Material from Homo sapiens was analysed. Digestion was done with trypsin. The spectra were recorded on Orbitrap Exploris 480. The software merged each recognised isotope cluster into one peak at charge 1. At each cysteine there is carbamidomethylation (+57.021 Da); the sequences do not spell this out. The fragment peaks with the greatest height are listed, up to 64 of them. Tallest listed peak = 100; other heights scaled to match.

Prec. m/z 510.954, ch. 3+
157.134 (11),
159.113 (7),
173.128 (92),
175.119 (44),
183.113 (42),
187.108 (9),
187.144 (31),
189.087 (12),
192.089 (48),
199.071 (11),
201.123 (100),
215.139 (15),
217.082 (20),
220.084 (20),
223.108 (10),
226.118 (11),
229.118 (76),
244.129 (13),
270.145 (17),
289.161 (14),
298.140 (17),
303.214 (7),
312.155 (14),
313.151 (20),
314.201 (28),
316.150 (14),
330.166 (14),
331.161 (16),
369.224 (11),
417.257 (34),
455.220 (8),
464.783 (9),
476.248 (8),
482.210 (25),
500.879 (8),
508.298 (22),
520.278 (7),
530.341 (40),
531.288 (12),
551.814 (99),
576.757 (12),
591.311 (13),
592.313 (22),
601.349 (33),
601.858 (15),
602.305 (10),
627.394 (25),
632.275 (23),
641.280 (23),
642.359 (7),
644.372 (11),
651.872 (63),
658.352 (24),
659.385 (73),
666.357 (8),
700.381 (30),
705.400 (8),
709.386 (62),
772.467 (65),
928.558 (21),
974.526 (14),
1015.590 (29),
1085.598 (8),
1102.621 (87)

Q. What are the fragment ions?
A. 201.123: a2 | 551.814: y9^2+ | 1102.621: y9 | 229.118: b2 | 659.385: y5 | 772.467: y6 | 651.872: y11^2+ | 709.386: y12^2+ | 530.341: y4 | 417.257: y3 | 601.349: y10^2+ | 700.381: y12-H2O^2+ | 1015.590: y8 | 508.298: y8^2+ | 928.558: y7 | 313.151: internal SSK[Formyl]-H2O | 217.082: internal DT | 298.140: internal DTV-H2O | 331.161: internal SSK[Formyl] | 330.166: b3 | 316.150: internal DTV | 312.155: b3-H2O | 244.129: internal SK[Formyl] | 189.087: internal DT-CO | 226.118: internal SK[Formyl]-H2O | 199.071: internal DT-H2O | 187.108: internal VS | 464.783: y7^2+ | 1085.598: y9-NH3 | 159.113: internal VS-CO | 303.214: y2 | 642.359: y5-NH3

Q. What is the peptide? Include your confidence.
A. LDTVSSK[Formyl]IELNRK (90%)

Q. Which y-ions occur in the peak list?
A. y2, y3, y4, y5, y6, y7, y8, y9, y10, y11 and y12.